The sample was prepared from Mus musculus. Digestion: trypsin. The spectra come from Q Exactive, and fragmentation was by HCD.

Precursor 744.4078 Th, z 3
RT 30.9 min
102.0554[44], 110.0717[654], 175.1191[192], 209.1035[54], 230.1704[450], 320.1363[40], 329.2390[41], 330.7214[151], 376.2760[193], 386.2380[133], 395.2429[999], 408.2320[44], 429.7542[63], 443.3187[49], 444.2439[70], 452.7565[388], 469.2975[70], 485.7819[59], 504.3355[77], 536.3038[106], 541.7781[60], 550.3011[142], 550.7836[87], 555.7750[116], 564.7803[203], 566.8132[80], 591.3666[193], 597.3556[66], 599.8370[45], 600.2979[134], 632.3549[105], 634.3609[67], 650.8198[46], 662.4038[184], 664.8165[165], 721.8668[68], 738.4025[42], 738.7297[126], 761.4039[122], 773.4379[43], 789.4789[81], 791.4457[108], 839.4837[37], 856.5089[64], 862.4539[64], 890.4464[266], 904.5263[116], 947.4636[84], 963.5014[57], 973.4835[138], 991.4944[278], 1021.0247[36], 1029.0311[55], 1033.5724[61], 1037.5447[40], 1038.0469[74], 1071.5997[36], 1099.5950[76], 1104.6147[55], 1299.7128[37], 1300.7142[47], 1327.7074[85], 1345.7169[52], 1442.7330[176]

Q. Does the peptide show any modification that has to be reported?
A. Yes, it bears a TMT 6/10/11-plex tag on the N-terminus, deamidation on N10 and a TMT 6/10/11-plex tag on K13.

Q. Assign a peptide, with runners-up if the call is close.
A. (+229.16)-VRELENEVEN(+0.98)EQK(+229.16)R, confident, 99%

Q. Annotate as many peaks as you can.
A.
imm E	102.0554
y1	175.1191
whole tag	230.1704
b1	329.2390
y3^2	330.7214
y4-18^2	386.2380
y4^2	395.2429
y5-17^2	444.2439
y5^2	452.7565
b6^2	485.7819
b7^2	550.3011
y7^2	566.8132
b3-17	597.3556
b8^2	599.8370
b10^2	721.8668
precursor-18^3	738.4025
precursor-17^3	738.7297
y4	789.4789
b5-17	839.4837
b5	856.5089
a7	1071.5997
b7	1099.5950
a9	1299.7128
a9 isotope	1300.7142
b9	1327.7074
b10	1442.7330

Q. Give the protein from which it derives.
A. Myosin-4 (Myh4, Q5SX39), residues 1823 to 1836.

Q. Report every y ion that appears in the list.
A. y1, y3, y4, y5 and y7.